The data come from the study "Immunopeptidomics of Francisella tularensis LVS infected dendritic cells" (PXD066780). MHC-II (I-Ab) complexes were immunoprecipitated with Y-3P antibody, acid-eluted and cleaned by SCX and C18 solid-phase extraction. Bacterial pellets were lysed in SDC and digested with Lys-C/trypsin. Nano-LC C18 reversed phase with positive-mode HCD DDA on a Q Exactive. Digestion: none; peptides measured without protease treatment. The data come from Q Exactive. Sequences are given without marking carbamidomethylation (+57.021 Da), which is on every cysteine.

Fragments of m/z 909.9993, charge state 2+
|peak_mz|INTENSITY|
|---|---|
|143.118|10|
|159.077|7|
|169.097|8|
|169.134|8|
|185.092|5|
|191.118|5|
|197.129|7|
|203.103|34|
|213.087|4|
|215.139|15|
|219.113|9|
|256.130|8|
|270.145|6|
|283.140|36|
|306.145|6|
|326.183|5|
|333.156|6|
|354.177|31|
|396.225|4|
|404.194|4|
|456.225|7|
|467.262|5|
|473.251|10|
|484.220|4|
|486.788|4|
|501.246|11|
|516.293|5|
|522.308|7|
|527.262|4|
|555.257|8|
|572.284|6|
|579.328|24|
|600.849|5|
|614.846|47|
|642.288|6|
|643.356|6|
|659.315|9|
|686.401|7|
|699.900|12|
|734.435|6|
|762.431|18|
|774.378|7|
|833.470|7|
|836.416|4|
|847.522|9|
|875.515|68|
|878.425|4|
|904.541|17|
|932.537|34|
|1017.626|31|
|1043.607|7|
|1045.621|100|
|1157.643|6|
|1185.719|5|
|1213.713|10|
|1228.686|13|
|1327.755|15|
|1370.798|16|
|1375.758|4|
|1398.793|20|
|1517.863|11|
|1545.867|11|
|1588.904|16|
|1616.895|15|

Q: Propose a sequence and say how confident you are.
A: {"GIPVYRFVLPANAFASP": "99%"}

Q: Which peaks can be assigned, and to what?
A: 203.103 is y2, 774.378 is y8, 686.401 is b6, 833.470 is b7, 932.537 is b8, 1045.621 is b9, 1213.713 is b11, 1327.755 is b12, 1398.793 is b13, 699.900 is b13^2, 1545.867 is b14, 1616.895 is b15, 185.092 is y2-H2O, 256.130 is y3-H2O, 659.315 is y7-H2O, 143.118 is a2, 904.541 is a8, 1017.626 is a9, 1185.719 is a11, 1370.798 is a13, 1517.863 is a14, 1588.904 is a15, 283.140 is PAN internal, 306.145 is FAS internal, 333.156 is NAF internal, 354.177 is PANA internal, 396.225 is LPAN internal, 404.194 is ANAF internal, 501.246 is PANAF internal, 516.293 is PVYR internal, 572.284 is PANAFA internal, 762.431 is PVYRFV internal

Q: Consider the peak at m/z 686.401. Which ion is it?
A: At m/z 686.401 the ion is b6, which denotes the first 6 residues (GIPVYR), charge 1+.

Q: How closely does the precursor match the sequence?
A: Calculated m/z 909.9987 implies an error of +0.7 ppm.

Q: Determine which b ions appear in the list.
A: b6, b7, b8, b9, b11, b12, b13, b14 and b15.